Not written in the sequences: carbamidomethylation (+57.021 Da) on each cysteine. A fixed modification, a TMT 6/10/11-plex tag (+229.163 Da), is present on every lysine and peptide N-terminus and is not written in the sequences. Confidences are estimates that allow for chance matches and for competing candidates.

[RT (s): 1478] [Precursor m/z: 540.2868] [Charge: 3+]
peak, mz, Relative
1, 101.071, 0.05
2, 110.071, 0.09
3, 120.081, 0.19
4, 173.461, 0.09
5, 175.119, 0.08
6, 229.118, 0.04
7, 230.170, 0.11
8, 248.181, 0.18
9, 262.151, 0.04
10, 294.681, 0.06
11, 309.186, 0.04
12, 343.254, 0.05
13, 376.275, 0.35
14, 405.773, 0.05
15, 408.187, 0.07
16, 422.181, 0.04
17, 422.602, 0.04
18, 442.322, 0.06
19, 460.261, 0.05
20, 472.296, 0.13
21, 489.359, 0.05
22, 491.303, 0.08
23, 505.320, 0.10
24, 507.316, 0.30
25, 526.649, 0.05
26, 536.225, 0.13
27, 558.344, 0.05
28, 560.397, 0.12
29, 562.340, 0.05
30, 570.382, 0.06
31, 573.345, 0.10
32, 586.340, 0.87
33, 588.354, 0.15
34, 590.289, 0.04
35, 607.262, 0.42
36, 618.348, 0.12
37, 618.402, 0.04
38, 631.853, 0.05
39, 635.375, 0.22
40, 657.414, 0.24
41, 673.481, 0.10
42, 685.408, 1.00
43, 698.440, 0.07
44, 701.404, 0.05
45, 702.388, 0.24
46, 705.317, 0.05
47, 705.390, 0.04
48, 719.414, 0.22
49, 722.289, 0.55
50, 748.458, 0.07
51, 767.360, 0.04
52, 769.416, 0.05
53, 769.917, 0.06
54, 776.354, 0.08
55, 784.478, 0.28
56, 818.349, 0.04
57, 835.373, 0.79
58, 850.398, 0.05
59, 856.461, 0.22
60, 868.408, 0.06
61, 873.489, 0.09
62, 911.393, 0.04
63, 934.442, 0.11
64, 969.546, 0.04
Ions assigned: 175.12 is y1 +R, 262.15 is y2 +S, 422.18 is y3 +C, 536.23 is y4 +N, 607.26 is y5 +A, 722.29 is y6 +D, 835.37 is y7 +L, 934.44 is y8 +V, 343.25 is b1 +I, 472.30 is b2 +E, 586.34 is b3 +N, 685.41 is b4 +V, 784.48 is b5 +V, 818.35 is y7-NH3, 558.34 is a3, 657.41 is a4, 229.12 is internal LD, 230.17 is intact tag
Sequence: IENVVLDANCSR, near certain
Formula: C64[13C]4H116N19[15N]O23S; Precursor mass error: +2.4 ppm; Explained intensity: 53%; Protein: Polyadenylate-binding protein-interacting protein 1 (PAIP1, Q9H074); Taxon: Homo sapiens; Neutral mass: 1617.839 Da
Probably co-isolated: VLQQFADNDVSR, charge 3, m/z 540.96; its peaks: 442.32 is b2, 570.38 is b3, 590.29 is y5, 698.44 is b4, 705.32 is y6, 776.35 is y7

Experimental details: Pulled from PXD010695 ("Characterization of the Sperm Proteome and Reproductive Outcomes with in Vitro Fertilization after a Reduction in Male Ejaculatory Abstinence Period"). The material is from Homo sapiens. Conditions of this sample: material: sperm from semen; clinical group: normal. Enzymatic digestion was performed using trypsin. Peptides were fragmented with HCD and the spectra were recorded on Orbitrap Fusion.